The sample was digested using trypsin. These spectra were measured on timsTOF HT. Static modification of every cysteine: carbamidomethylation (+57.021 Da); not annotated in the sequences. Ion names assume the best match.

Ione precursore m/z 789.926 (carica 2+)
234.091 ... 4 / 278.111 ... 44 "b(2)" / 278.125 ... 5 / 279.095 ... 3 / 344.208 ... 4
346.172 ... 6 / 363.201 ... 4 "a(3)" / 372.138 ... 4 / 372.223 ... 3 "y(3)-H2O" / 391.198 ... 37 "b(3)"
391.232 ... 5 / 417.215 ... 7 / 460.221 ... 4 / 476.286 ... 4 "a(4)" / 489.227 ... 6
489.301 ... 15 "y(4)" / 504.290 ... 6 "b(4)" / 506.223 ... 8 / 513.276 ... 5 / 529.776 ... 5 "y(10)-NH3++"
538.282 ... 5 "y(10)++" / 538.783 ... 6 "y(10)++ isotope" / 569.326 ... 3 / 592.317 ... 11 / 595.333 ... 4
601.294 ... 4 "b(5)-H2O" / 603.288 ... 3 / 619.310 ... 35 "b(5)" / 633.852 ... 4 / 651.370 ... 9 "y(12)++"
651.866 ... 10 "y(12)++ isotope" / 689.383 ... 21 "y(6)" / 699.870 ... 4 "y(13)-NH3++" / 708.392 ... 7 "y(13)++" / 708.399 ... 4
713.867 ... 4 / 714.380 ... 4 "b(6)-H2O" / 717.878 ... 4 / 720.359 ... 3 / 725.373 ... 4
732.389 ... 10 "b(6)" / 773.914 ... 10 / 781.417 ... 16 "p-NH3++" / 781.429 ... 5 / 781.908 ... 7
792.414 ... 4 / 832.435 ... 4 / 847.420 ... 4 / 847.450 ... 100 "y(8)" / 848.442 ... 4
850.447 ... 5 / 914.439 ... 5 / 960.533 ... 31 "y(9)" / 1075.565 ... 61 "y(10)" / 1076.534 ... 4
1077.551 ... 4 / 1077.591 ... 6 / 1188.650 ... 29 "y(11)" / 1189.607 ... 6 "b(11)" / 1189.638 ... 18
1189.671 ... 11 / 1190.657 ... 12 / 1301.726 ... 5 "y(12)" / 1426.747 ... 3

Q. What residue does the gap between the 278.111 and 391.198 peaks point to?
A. Gap: 113.087 | Match: leucine or isoleucine (L/I) | Residue mass: 113.084

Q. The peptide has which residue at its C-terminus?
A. Lysine, symbol K.

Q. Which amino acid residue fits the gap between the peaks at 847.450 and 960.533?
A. That is a gap of 113.083, so it matches leucine or isoleucine (L/I) (residue mass 113.084).

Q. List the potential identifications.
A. YNIIDIGTAEVDKK (near certain)

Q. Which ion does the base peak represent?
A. The annotation at m/z 847.450 is y(8), which stands for the last 8 residues (GTAEVDKK), charge 1+.